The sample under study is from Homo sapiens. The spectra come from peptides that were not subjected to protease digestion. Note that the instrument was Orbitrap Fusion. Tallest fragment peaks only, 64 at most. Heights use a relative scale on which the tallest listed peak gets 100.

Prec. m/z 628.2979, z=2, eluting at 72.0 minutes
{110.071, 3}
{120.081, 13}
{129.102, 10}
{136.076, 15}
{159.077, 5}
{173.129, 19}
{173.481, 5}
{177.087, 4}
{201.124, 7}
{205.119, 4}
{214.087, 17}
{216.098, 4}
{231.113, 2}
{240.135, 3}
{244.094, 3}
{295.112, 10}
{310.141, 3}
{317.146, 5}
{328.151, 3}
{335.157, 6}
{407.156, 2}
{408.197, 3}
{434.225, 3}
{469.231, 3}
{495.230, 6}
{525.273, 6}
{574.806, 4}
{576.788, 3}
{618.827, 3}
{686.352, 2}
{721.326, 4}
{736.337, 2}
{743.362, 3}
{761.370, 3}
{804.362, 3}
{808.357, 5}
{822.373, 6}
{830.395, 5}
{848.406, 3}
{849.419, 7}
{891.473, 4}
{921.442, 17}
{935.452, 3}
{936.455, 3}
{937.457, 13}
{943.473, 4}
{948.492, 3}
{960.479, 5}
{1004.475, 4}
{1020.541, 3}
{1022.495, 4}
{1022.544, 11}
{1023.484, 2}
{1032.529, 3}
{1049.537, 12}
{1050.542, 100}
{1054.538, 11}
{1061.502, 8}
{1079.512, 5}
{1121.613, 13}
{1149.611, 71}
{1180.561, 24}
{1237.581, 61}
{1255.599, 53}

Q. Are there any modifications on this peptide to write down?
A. Yes, record oxidation on M2.

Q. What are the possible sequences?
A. FM(+15.99)ISPETVTGTG (99%)

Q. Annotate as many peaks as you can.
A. 120.081 F immonium | 159.077 y2-H2O | 177.087 y2 | 216.098 y3-H2O | 231.113 b2-CH4SO | 295.112 b2 | 310.141 int. PET-H2O | 317.146 y4-H2O | 328.151 int. PET | 335.157 y4 | 408.197 b3 | 434.225 y5 | 495.230 b4 | 721.326 b6 | 743.362 y8-H2O | 761.370 y8 | 804.362 b7-H2O | 822.373 b7 | 830.395 y9-H2O | 848.406 y9 | 921.442 b8 | 943.473 y10-H2O | 1004.475 b9-H2O | 1022.495 b9 | 1061.502 b10-H2O | 1079.512 b10 | 1180.561 b11 | 1255.599 precursor

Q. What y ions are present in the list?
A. y2, y4, y5, y8 and y9.

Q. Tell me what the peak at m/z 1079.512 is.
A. The signal at m/z 1079.512 is annotated b10: the first 10 residues (FMISPETVTG), charge 1+.